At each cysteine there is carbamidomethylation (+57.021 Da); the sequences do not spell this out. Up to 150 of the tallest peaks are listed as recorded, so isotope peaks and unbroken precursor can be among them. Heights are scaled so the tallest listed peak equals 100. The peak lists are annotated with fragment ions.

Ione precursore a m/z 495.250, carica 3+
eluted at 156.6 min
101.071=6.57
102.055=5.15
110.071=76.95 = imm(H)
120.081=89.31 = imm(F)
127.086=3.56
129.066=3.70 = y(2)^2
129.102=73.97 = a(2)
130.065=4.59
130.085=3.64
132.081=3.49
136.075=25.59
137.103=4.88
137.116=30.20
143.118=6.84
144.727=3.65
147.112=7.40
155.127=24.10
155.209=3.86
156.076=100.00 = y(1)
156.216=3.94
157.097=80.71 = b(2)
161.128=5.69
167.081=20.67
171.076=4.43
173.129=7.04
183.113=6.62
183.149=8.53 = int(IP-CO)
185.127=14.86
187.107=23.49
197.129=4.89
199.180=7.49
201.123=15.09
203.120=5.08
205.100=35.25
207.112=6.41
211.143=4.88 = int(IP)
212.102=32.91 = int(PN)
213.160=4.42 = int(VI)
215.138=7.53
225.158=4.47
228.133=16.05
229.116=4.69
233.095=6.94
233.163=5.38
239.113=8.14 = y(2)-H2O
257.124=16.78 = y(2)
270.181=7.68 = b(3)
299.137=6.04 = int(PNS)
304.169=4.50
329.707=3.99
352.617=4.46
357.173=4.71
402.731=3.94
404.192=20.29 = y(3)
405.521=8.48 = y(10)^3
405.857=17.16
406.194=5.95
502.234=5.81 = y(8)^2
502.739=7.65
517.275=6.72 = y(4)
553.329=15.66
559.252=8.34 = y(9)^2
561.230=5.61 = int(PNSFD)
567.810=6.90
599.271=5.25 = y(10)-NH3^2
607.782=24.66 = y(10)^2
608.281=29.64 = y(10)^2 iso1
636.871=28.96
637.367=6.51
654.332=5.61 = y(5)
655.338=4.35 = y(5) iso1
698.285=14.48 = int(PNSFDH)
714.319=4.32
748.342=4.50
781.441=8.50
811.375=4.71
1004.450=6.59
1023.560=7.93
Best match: GVIPNSFDHIFTH, secure, 99%
Chemical formula: C69H98N18O19; Monoisotopic mass: 1482.7256 Da; Protein match: Kinesin-like protein KIF3B (KIF3B, O15066); Location: 117-129; Protein's organism: Homo sapiens; Observed mass: 1482.728 Da; Residues the ladder does not order: G1-V2, S6-D8

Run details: The sample originates from Homo sapiens. Sample conditions: material: formalin-fixed paraffin-embedded tumor tissue; clinical group: diffuse large B-cell lymphoma; mixed: patient tumor and super-SILAC cell line standard; extract: tryptic peptides, strong anion exchange fractionation. Fragmentation | HCD.